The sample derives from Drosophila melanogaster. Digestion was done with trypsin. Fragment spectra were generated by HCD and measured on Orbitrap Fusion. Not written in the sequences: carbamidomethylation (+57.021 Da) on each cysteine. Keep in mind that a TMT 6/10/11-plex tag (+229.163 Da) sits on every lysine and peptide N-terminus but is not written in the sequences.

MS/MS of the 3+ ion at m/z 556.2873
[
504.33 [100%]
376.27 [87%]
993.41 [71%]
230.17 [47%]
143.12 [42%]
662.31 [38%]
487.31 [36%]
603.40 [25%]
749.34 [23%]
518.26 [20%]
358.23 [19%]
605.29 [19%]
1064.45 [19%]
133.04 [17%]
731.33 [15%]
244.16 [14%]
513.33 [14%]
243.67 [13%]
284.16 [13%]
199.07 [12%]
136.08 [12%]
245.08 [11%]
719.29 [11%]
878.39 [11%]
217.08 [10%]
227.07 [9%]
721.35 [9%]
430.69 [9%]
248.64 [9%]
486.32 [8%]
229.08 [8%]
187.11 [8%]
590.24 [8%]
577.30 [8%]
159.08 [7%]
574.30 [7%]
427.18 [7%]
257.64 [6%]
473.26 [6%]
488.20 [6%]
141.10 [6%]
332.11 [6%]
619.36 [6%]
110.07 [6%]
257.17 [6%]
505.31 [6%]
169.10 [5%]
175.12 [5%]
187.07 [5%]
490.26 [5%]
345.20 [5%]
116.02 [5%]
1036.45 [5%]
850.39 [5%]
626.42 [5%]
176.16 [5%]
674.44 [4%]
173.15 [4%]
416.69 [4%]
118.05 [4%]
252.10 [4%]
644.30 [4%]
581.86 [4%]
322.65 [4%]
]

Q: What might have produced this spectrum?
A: QCSGSEDAVQK (prob. 0.99)

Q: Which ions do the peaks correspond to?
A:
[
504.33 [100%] y(2)
376.27 [87%] y(1)
993.41 [71%] b(7)
230.17 [47%] cleaved tag
143.12 [42%] ?
662.31 [38%] b(4)
487.31 [36%] y(2)-NH3
603.40 [25%] y(3)
749.34 [23%] b(5)
518.26 [20%] b(2)
358.23 [19%] b(1)
605.29 [19%] b(3)
1064.45 [19%] b(8)
133.04 [17%] Imm-C(cam)
731.33 [15%] b(5)-H2O
244.16 [14%] y(2)-NH3^2+
513.33 [14%] ?
243.67 [13%] ?
284.16 [13%] ?
199.07 [12%] SE-H2O internal
136.08 [12%] ?
245.08 [11%] ED internal
719.29 [11%] ?
878.39 [11%] b(6)
217.08 [10%] SE internal
227.07 [9%] ED-H2O internal
721.35 [9%] a(5)
430.69 [9%] ?
248.64 [9%] ?
486.32 [8%] y(2)-H2O
229.08 [8%] ?
187.11 [8%] ?
590.24 [8%] ?
577.30 [8%] a(3)
159.08 [7%] DA-CO internal
574.30 [7%] ?
427.18 [7%] ?
257.64 [6%] ?
473.26 [6%] ?
488.20 [6%] ?
141.10 [6%] ?
332.11 [6%] SED internal
619.36 [6%] ?
110.07 [6%] ?
257.17 [6%] ?
505.31 [6%] ?
169.10 [5%] ?
175.12 [5%] ?
187.07 [5%] DA internal
490.26 [5%] a(2)
345.20 [5%] ?
116.02 [5%] ?
1036.45 [5%] a(8)
850.39 [5%] a(6)
626.42 [5%] ?
176.16 [5%] ?
674.44 [4%] y(4)
173.15 [4%] ?
416.69 [4%] ?
118.05 [4%] ?
252.10 [4%] ?
644.30 [4%] b(4)-H2O
581.86 [4%] ?
322.65 [4%] ?
]

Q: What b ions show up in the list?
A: b1, b2, b3, b4, b5, b6, b7 and b8.

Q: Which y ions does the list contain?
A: y1, y2, y3 and y4.